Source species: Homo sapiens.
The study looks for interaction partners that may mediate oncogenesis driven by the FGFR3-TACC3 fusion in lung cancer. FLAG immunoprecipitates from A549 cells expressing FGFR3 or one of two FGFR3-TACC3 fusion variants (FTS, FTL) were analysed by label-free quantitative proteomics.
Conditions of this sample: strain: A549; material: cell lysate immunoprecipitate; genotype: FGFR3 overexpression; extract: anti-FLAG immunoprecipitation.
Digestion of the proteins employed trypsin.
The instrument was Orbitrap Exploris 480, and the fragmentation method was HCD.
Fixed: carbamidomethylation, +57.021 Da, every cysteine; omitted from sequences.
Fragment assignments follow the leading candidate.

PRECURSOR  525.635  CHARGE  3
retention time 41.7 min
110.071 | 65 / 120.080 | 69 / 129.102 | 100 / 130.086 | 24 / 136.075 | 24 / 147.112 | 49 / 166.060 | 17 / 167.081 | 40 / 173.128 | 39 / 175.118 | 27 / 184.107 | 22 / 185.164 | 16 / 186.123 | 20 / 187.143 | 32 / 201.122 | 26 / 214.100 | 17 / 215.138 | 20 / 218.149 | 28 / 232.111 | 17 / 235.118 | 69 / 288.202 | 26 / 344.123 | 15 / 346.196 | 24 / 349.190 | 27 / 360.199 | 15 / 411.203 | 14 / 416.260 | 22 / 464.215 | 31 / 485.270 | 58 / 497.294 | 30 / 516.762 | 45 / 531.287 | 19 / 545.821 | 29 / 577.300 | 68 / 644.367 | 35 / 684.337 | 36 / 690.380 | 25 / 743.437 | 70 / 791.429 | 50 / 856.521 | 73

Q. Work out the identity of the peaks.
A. immonium H 110.071, b3-H2O(2+) 120.080, y1 175.118, y2 288.202, y3 416.260, b5 485.270, y8(2+) 497.294, y4 531.287, y9(2+) 545.821, y5 644.367, y6 743.437, y7 856.521

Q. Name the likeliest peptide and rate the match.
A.
1. AGKLDPHLVLDQLR, high, 99%
Likely also present: QMTLLDMAK (2+), giving y1 147.112, y2 218.149, y3 349.190, y4 464.215, y5 577.300, y6 690.380, y7 791.429